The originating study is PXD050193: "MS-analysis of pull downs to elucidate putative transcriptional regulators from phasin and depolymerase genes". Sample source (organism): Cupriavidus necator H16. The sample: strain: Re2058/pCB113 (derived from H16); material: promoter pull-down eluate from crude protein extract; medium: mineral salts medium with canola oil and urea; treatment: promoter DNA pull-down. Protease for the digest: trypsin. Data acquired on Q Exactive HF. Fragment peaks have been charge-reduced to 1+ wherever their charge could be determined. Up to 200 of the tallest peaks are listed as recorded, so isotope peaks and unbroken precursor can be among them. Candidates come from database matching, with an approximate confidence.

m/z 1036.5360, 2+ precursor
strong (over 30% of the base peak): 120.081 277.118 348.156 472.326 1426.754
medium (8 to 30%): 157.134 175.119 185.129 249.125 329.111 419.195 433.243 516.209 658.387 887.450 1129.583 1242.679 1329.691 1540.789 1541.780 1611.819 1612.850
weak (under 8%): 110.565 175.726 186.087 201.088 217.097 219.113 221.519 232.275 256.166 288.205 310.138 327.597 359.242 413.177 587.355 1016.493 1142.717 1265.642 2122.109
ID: FEAIANPSLLENDADLAIR
Chance of being right: 99%
Close rivals: none found
Mods: none; Chemical formula: C91H146N24O31; Calculated monoisotopic mass: 2071.0586 Da; Protein: Chaperone protein HtpG (htpG, Q0K8D7); Taxon: Cupriavidus necator; Observed mass: 2071.057 Da
Annotated peaks: y1 = 175.12; y2 = 288.21; y3 = 359.24; y4 = 472.33; y5 = 587.36; y6 = 658.39; y8 = 887.45; y9 = 1016.49; y10 = 1129.58; y11 = 1242.68; y12 = 1329.69; y13 = 1426.75; y14 = 1540.79; y15 = 1611.82; b2 = 277.12; b3 = 348.16; a2 = 249.13; internal AI-CO = 157.13; internal AI = 185.13; internal AN = 186.09; internal EA = 201.09; internal AIA = 256.17; imm F = 120.08; y14 isotope = 1541.78